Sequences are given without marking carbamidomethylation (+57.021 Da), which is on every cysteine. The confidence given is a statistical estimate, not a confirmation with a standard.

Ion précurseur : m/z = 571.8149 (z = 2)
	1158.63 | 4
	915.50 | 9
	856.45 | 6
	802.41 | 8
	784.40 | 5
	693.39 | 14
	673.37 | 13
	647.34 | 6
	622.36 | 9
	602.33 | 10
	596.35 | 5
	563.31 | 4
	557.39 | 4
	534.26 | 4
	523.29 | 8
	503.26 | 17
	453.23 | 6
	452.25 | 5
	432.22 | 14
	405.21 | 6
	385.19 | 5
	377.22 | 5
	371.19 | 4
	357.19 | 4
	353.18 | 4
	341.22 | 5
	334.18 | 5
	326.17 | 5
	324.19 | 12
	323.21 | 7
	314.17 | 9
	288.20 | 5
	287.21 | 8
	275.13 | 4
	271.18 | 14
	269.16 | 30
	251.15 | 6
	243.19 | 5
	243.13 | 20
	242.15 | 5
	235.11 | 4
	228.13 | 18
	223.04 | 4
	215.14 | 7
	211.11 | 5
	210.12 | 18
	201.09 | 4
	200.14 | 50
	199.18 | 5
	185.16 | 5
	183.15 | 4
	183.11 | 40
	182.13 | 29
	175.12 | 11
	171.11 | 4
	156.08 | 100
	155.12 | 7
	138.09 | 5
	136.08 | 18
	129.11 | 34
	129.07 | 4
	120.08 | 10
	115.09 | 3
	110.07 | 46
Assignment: QVLEAVAYLH
Chance of being right: 0.99
Error: +1.8 ppm | Intensity explained: 68% | Backbone bonds with an ion: 8 of 9 | Protein: CaM kinase-like vesicle-associated protein (CAMKV, Q8NCB2) | Organism: Homo sapiens | Residues whose order the peaks leave open: Q1-V2
Matched peaks:
  156.08 y1
  269.16 y2
  432.22 y3
  503.26 y4
  602.33 y5
  673.37 y6
  802.41 y7
  915.50 y8
  228.13 b2
  341.22 b3
  251.15 y2-H2O
  784.40 y7-H2O
  210.12 b2-H2O
  211.11 b2-NH3
  323.21 b3-H2O
  324.19 b3-NH3
  452.25 b4-H2O
  453.23 b4-NH3
  523.29 b5-H2O
  622.36 b6-H2O
  693.39 b7-H2O
  856.45 b8-H2O
  200.14 a2
  171.11 internal AV
  201.09 internal EA
  215.14 internal LE-CO
  235.11 internal AY
  242.15 internal AVA
  243.13 internal LE
  314.17 internal LEA
  334.18 internal VAY
  371.19 internal EAVA
  405.21 internal AVAY
  110.07 imm(H)
  136.08 imm(Y)

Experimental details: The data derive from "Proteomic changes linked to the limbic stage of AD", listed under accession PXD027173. This sample is of Homo sapiens origin. Postmortem brain regions affected in the limbic stage of Alzheimer's disease (Braak III-IV) were compared with control brains by global proteomics, acetylation stoichiometry and phosphoproteomics. The regions are total hippocampus, CA1, entorhinal cortex and perirhinal cortex. Only 7 runs are deposited here, all from Alzheimer's disease tissue, mostly phosphoproteome runs. Sample details: material: brain tissue, entorhinal cortex; clinical group: Alzheimer's disease (Braak stage III-IV); extract: NAS-d3 chemical acetylation, unenriched peptides (global proteome and acetylome). Peptides were produced with trypsin as the protease. How were the spectra acquired? On Q Exactive HF, using HCD.